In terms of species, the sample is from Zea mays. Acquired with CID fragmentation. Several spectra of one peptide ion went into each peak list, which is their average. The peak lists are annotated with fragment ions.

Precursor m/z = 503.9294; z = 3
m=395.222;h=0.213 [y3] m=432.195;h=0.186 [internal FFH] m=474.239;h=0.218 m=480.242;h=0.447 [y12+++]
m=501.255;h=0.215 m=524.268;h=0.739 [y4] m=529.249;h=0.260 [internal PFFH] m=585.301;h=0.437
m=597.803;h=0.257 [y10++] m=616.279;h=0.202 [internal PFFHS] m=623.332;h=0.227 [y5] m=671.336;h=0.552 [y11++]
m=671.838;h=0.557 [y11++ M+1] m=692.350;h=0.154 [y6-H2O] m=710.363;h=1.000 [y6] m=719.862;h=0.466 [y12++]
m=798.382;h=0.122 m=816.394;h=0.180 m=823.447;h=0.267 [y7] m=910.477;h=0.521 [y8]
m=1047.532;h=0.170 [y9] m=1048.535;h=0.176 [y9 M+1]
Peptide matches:
1. APFFHSLSVEFTK, 99%
Modifications: none; Theoretical neutral mass: 1508.7664 Da; Matched intensity: 85%; Bond coverage: 10 of 12